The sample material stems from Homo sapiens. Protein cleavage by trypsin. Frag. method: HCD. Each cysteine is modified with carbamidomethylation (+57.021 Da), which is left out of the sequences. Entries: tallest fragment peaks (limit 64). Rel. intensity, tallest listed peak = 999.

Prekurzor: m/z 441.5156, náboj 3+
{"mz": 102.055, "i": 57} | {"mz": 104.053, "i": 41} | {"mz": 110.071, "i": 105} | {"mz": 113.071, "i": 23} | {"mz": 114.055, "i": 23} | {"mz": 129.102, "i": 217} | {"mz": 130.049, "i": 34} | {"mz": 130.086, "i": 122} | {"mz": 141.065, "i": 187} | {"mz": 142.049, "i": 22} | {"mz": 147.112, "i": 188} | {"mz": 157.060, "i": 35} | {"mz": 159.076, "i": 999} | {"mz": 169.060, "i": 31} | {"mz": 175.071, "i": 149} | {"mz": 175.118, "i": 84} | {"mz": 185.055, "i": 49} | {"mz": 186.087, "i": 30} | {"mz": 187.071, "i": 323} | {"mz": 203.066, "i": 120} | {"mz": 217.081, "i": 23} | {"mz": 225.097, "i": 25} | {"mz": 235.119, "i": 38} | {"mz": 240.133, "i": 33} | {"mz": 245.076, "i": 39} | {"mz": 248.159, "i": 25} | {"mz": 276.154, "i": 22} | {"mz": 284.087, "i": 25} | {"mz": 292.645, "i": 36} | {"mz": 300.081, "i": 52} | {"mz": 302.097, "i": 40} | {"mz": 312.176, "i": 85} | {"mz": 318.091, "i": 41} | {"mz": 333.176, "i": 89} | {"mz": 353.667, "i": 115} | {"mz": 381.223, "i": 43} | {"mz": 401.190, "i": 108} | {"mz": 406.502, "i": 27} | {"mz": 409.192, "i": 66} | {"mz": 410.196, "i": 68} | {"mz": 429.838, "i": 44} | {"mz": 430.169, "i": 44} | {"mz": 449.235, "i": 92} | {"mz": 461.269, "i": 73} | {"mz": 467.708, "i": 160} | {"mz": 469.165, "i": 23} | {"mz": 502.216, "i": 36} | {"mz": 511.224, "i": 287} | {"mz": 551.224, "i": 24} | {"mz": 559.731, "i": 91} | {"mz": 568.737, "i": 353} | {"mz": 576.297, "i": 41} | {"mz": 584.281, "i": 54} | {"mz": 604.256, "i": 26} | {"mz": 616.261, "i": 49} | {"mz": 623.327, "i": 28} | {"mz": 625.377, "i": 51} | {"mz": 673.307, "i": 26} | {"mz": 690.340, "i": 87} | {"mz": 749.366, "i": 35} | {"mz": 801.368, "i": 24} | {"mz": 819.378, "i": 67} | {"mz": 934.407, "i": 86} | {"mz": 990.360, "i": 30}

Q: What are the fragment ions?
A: [(147.112, "y1+ +K"), (276.154, "y2+ +E"), (333.176, "y3+ +G"), (461.269, "y4+ +K"), (576.297, "y5+ +D"), (690.340, "y6+ +N"), (819.378, "y7+ +E"), (410.196, "y7++"), (934.407, "y8+ +D"), (467.708, "y8++"), (511.224, "y9++ +S"), (568.737, "y10++ +D"), (604.256, "y11++ +A"), (187.071, "b2+ +DA"), (302.097, "b3+ +D"), (990.360, "b9+"), (129.102, "y1-H2O+"), (130.086, "y1-NH3+"), (673.307, "y6-NH3+"), (801.368, "y7-H2O+"), (401.190, "y7-H2O++"), (502.216, "y9-H2O++"), (559.731, "y10-H2O++"), (169.060, "b2-H2O+"), (284.087, "b3-H2O+"), (159.076, "a2+"), (175.071, "DS-CO internal"), (185.055, "DS-H2O internal"), (203.066, "DS internal"), (217.081, "DE-CO internal"), (245.076, "DE internal"), (300.081, "DSD-H2O internal"), (318.091, "DSD internal"), (102.055, "immonium E")]

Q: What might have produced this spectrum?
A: DADSDENDKGEK
Chance of being right: 99%

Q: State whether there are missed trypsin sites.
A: Cleavage did not occur after K9; the total is 1.

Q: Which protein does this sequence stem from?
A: Pumilio homolog 1 (PUM1, Q14671), residues 244 to 255.

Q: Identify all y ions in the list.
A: y1, y2, y3, y4, y5, y6, y7, y8, y9, y10 and y11.